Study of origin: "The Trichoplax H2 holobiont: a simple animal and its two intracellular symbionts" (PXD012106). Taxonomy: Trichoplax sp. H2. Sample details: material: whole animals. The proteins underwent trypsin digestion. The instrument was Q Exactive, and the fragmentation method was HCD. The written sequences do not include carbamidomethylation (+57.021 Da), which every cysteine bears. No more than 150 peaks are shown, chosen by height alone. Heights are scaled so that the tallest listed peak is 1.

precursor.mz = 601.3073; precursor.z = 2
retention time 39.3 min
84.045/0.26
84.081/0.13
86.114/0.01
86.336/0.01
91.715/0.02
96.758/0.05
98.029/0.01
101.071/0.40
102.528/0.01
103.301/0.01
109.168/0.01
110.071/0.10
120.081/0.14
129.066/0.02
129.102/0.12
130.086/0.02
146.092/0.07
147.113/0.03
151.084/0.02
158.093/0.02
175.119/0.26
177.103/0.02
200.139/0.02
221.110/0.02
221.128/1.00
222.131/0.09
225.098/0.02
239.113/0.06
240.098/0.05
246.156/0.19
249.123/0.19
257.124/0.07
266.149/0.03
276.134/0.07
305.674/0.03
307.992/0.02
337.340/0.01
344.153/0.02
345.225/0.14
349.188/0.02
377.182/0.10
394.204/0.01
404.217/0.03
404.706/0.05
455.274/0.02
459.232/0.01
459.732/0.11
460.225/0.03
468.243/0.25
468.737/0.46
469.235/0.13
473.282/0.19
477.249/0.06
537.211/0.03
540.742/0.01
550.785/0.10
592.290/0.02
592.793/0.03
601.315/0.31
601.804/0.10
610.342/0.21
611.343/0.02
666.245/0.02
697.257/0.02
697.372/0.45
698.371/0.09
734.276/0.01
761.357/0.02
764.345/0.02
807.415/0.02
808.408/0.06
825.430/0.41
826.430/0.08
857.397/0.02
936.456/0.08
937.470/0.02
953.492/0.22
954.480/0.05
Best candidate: TFQQSHQVAR
Assignment confidence: very high
Modified residues: none; Chemical formula: C51H80N18O16; Calculated monoisotopic mass: 1200.6000 Da; Precursor error: +0.1 ppm; Intensity explained: 80%; Backbone bonds with an ion: 9 of 9; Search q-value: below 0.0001; Protein: Uncharacterized protein (TRIADDRAFT_60571, B3S8K5); Observed mass: 1200.600 Da; Residues whose order the peaks leave open: none
Fragment annotation:
- imm(Q-NH3), 84.045
- imm(Q), 101.071
- imm(H), 110.071
- imm(F), 120.081
- y(1)-NH3, 158.093
- y(1), 175.119
- a(2), 221.128
- a(2) 13C, 222.131
- internal-SH, 225.098
- y(2), 246.156
- b(2), 249.123
- internal-QQ, 257.124
- internal-FQ, 276.134
- y(5)++, 305.674
- internal-QQS, 344.153
- y(3), 345.225
- y(6)++, 349.188
- b(3), 377.182
- y(7)-H2O++, 404.217
- y(7)-NH3++, 404.706
- y(4)-H2O, 455.274
- y(8)-H2O++, 468.243
- y(8)-NH3++, 468.737
- y(8)-NH3++ 13C, 469.235
- y(4), 473.282
- y(8)++, 477.249
- y(9)++, 550.785
- p-NH3++, 592.793
- y(5), 610.342
- y(5) 13C, 611.343
- y(6), 697.372
- y(6) 13C, 698.371
- y(7)-H2O, 807.415
- y(7)-NH3, 808.408
- y(7), 825.430
- y(7) 13C, 826.430
- b(7), 857.397
- y(8)-NH3, 936.456
- y(8), 953.492